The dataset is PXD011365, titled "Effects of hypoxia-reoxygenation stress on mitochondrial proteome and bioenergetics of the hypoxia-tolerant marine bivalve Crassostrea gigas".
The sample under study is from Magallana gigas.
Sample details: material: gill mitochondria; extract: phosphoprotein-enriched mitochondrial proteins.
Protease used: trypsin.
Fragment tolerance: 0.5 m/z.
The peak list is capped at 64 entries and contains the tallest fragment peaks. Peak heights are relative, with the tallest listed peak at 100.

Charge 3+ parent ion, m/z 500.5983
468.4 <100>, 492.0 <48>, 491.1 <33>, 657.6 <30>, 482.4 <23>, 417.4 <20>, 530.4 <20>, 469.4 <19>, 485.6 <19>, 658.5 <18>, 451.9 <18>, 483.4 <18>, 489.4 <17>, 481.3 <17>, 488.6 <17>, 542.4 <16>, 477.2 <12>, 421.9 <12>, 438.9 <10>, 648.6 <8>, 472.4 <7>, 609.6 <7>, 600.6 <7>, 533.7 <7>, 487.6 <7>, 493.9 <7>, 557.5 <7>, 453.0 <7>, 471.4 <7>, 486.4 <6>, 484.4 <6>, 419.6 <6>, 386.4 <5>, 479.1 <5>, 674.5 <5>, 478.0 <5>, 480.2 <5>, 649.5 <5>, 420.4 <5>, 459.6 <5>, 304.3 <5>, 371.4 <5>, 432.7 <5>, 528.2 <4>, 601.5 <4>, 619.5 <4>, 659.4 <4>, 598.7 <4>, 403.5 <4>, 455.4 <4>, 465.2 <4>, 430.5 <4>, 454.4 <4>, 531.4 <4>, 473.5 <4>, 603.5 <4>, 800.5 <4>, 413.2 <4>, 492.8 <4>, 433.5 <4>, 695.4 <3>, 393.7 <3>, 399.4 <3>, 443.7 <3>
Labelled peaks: 304.3 -> y2 +ER, 417.4 -> y3 +L, 530.4 -> y4 +L, 421.9 -> b7²⁺, 542.4 -> b9²⁺ +QL, 468.4 -> b4-NH3, 485.6 -> b4 or b8²⁺, 469.4 -> b4-NH3 13C, 531.4 -> y4 13C
Candidates, best first: {"KVEQDNQQLLER": "high, 99%"}
Modifications: none | Elemental formula: C62H106N20O23 | Calculated mass: 1498.7740 Da | Intensity explained: 31% | Stretches of unproven order: K1-Q7, E11-R12